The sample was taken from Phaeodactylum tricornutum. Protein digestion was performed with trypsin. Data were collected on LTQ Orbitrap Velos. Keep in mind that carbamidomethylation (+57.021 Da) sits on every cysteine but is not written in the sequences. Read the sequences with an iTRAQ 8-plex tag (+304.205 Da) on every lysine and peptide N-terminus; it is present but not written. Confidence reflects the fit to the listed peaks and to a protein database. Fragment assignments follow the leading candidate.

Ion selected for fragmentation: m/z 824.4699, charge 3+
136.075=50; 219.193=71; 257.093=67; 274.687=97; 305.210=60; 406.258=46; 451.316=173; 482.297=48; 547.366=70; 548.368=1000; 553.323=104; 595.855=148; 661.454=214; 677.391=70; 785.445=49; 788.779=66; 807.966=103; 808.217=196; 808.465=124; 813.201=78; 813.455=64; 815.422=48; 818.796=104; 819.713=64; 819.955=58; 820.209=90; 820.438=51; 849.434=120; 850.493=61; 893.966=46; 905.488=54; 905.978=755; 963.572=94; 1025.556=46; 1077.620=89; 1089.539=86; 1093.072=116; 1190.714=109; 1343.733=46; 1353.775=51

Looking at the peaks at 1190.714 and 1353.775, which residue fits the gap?
Observed 163.061, residue mass 163.063, matched to tyrosine (Y).

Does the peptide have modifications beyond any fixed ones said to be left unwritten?
The answer is no.

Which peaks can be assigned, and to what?
136.075 [Imm-Y]; 274.687 [y2++]; 305.210 [whole tag]; 406.258 [b1]; 451.316 [y1]; 548.368 [y2]; 553.323 [b2]; 661.454 [y3]; 818.796 [precursor-NH3+++]; 850.493 [b5]; 963.572 [b6]; 1077.620 [b7]; 1190.714 [b8]; 1353.775 [b9]

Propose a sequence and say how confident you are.
TFPSLLNLYDDNLLPK
Match probability: 99%